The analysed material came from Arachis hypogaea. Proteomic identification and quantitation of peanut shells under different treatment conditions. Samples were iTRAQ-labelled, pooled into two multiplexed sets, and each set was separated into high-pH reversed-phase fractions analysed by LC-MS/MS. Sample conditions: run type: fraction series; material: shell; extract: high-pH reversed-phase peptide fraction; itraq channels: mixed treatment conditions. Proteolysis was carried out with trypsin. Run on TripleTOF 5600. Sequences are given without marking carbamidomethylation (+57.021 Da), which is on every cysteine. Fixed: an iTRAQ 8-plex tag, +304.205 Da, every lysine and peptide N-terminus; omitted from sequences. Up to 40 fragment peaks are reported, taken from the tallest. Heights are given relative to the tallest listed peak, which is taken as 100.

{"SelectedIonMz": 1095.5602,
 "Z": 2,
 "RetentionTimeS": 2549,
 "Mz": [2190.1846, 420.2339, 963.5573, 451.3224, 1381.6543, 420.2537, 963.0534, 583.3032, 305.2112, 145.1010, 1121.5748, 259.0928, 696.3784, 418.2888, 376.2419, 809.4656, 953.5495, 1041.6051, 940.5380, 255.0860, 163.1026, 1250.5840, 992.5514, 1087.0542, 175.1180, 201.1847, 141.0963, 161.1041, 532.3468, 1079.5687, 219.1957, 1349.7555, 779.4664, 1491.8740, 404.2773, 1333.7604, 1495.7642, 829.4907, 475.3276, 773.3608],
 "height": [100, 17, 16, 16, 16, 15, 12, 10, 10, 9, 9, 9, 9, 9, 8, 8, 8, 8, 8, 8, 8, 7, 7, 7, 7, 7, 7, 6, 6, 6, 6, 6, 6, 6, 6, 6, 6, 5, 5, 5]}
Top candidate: DYLLMEEEFVANQER, 90%
Elemental formula: C89[13C]7H148N23[15N]O32S
Calculated monoisotopic mass: 2189.0617 Da
Precursor mass error: +20.1 ppm
Cleavages seen: 6 of 14
Fragment matches:
175.1180  y(1)
305.2112  intact tag
420.2339  b(1)
583.3032  b(2)
696.3784  b(3)
809.4656  b(4)
1250.5840  y(10)